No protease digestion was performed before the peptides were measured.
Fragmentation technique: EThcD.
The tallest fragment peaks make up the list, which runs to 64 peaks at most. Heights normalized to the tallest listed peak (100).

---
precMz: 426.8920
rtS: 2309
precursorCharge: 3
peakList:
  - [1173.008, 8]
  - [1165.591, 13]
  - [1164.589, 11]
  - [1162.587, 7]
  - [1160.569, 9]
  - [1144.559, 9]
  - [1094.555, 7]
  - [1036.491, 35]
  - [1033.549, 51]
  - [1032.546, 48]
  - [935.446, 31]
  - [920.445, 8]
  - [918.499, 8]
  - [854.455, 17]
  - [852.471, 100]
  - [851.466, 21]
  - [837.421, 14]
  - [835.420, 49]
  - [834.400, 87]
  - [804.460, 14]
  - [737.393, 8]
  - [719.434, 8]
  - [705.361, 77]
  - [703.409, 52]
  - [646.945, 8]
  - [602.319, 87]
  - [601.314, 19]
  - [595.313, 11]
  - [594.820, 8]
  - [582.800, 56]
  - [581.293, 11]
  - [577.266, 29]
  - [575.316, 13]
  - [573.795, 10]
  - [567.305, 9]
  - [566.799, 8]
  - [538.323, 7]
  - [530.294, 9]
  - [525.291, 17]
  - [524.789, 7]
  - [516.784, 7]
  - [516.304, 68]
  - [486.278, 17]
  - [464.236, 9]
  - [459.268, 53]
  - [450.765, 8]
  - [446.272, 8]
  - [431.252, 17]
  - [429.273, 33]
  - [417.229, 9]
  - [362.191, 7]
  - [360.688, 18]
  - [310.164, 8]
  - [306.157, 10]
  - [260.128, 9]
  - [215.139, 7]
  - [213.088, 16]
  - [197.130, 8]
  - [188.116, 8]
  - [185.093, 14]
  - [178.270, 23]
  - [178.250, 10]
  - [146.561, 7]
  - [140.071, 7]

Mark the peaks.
{"719.434": "y6", "459.268": "y8++ +PT", "524.789": "y9++ +M", "446.272": "z4", "575.316": "z5 +E", "703.409": "z6 +K", "804.460": "z7 +T", "1032.546": "z9 +MP", "516.784": "z9++", "567.305": "z10++ +T", "577.266": "c5", "705.361": "c6 +K", "834.400": "c7 +E", "935.446": "c8 +T", "1036.491": "c9 +T", "1164.589": "c10 +K", "582.800": "c10++", "566.799": "y10-NH3++", "213.088": "b2-H2O", "1033.549": "z9 iso1", "1165.591": "c10 iso1"}

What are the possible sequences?
ETMPTKETTKL
Confidence in the match: confident, 99%

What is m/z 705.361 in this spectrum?
m/z 705.361 represents c6, namely the first 6 residues (ETMPTK), charge 1+.

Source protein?
Mitotic checkpoint serine/threonine-protein kinase BUB1 beta (BUB1B, O60566), residues 470 to 480.